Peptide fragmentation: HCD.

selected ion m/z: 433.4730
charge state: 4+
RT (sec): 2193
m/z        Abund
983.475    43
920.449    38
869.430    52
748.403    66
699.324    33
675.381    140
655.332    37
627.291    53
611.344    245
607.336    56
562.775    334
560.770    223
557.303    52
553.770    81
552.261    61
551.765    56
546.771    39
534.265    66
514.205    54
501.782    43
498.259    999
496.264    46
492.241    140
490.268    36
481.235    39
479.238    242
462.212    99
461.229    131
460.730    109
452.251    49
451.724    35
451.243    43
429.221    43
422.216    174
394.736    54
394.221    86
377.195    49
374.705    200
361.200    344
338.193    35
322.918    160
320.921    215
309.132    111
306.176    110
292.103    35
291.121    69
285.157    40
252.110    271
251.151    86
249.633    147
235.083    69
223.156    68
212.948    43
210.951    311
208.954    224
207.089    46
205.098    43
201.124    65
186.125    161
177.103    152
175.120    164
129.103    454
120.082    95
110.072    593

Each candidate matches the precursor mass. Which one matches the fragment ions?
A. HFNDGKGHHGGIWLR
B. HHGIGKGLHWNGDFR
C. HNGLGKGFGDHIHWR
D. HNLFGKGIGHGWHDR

C, i.e. HNGLGKGFGDHIHWR. b and y ions matched: 3 for A, 1 for B, 21 for C and 3 for D.

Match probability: 99%
Fragment ions: {"immonium H": 110.072, "immonium F": 120.082, "y1": 175.120, "int. GF-CO": 177.103, "int. GK": 186.125, "int. GF": 205.098, "int. HI-CO": 223.156, "b2-NH3": 235.083, "y3^2+": 249.633, "int. HI": 251.151, "b2": 252.110, "int. NGL": 285.157, "b3-H2O": 291.121, "b3-NH3": 292.103, "y4^2+": 306.176, "b3": 309.132, "y2": 361.200, "y5^2+": 374.705, "a4": 394.221, "b4": 422.216, "a5": 451.243, "y7-H2O^2+": 451.724, "y7^2+": 460.730, "b5-H2O": 461.229, "b5-NH3": 462.212, "b5": 479.238, "y3-NH3": 481.235, "b10^2+": 492.241, "y3": 498.259, "y8^2+": 534.265, "b11-H2O^2+": 551.765, "b11-NH3^2+": 552.261, "y9-H2O^2+": 553.770, "b11^2+": 560.770, "y9^2+": 562.775, "b6": 607.336, "y4": 611.344, "y11^2+": 655.332, "y5": 748.403, "y7": 920.449, "b10": 983.475}